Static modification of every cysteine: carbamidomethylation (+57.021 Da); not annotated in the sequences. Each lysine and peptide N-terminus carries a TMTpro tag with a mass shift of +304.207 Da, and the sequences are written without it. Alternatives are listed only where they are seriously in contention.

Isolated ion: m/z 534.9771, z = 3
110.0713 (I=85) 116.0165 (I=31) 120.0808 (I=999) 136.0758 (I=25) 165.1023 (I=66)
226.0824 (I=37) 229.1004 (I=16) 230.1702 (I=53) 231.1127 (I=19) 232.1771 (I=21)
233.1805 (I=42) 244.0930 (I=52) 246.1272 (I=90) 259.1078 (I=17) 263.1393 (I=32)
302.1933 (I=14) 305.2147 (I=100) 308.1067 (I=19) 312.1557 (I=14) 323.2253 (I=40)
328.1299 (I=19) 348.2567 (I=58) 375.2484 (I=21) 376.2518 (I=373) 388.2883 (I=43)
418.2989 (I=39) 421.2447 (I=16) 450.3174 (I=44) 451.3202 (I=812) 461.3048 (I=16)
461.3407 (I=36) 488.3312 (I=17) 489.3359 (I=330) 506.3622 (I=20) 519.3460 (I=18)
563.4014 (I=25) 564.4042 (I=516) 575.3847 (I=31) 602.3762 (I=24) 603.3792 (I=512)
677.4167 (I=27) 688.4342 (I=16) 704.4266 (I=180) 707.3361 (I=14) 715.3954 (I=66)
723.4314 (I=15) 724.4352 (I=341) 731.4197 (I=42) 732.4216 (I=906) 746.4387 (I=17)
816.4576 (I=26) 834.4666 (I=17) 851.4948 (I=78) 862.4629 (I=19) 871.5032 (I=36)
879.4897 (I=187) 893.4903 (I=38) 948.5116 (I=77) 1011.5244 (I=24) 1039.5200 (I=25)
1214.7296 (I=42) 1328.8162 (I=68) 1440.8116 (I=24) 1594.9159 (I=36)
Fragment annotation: 120.0808 is Imm-F | 226.0824 is int NE-H2O | 244.0930 is int NE | 305.2147 is cleaved tag | 308.1067 is int FC | 348.2567 is a1+ | 376.2518 is b1+ | 451.3202 is y1+ | 461.3407 is a2+ | 489.3359 is b2+ | 564.4042 is y2+ | 575.3847 is a3+ | 603.3792 is b3+ | 704.4266 is a4+ | 715.3954 is b4-NH3+ | 724.4352 is y3+ | 732.4216 is b4+ | 851.4948 is a5+ | 862.4629 is b5-NH3+ | 871.5032 is y4+ | 879.4897 is b5+ | 1011.5244 is a6+ | 1039.5200 is b6+
Candidate peptides:
1. AINEFCLK (prob. 0.99)
Modifications: only the fixed ones
Chemical formula: C60[13C]14H121N13[15N]4O19S
Calculated monoisotopic mass: 1601.9096 Da
Explained intensity: 81%
Bonds covered: 7 of 7
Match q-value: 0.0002
Species: Rattus norvegicus

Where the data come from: Source species: Rattus norvegicus. Sample conditions: material: hippocampus; time: aged (70 weeks old at start); tmt mix: ethanol gavage and water gavage rats; fraction: 9. Cleaved with trypsin. Spectra were acquired on Q Exactive HF.